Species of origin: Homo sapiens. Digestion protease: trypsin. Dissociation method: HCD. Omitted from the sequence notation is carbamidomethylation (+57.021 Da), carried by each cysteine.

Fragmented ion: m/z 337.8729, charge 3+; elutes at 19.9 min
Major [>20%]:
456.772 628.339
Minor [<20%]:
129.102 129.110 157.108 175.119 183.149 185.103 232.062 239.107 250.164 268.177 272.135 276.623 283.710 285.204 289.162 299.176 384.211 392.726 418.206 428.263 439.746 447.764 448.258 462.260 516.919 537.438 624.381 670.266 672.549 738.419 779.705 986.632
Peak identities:
  456.772 y7²⁺
  628.339 y5
  392.726 y6²⁺
  448.258 y7-NH3²⁺
  289.162 y2
  418.206 y3
  447.764 y7-H2O²⁺
  285.204 internal KR
  272.135 y2-NH3
  175.119 y1
  157.108 y1-H2O
  384.211 y6-NH3²⁺
Match: VKRPIENR (confidence 99%)
Modifications: none; Monoisotopic mass: 1010.5985 Da; Error: -1.6 ppm; Intensity explained: 77%; Neutral mass: 1010.597 Da